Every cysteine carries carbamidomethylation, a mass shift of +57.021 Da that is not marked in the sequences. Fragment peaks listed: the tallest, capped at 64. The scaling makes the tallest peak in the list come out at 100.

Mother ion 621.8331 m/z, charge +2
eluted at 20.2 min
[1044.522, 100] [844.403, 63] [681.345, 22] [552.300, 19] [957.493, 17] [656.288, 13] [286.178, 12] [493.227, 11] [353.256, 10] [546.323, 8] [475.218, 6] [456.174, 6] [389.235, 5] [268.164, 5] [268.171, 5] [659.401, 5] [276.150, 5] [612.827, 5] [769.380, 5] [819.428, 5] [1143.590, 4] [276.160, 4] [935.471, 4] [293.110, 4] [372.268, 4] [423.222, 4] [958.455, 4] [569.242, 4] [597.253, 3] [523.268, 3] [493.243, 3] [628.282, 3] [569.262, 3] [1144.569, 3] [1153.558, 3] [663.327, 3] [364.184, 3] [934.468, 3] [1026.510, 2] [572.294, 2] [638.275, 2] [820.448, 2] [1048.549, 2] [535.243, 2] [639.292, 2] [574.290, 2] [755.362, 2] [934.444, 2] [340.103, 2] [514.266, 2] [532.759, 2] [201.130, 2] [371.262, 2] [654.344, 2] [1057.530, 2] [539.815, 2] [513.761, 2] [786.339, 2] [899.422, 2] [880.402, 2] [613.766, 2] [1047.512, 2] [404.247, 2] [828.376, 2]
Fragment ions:
| m/z | ion |
|---|---|
| 276.160 | y2 |
| 389.235 | y3 |
| 552.300 | y4 |
| 681.345 | y5 |
| 844.403 | y6 |
| 957.493 | y7 |
| 1044.522 | y8 |
| 1143.590 | y9 |
| 572.294 | y9++ |
| 286.178 | b3 |
| 663.327 | y5-H2O |
| 1026.510 | y8-H2O |
| 513.761 | y8-H2O++ |
| 268.164 | b3-H2O |
| 612.827 | precursor-H2O++ |
| 293.110 | int(YE) |
| 364.184 | int(SIY) |
| 456.174 | int(YEY) |
| 493.227 | int(SIYE) |
| 569.262 | int(IYEY) |
| 514.266 | y8-H2O++ isotope |
Assignment: VVSIYEYLEK
How sure: secure
Modified residues: none
Theoretical neutral mass: 1241.6544 Da
Precursor error: -2.2 ppm
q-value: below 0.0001
Taxon: Akkermansia muciniphila
Residues the ladder does not order: E9-K10

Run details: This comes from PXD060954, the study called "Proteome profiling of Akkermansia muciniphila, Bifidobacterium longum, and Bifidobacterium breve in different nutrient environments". Material from Akkermansia muciniphila ATCC BAA-835 was analysed. Experimental condition: strain: ATCC BAA-835; treatment: monoculture; medium: BHI base medium; material: cell pellet; time: 24 h. Digestion was done with trypsin. The experiment used timsTOF Pro as its mass spectrometer.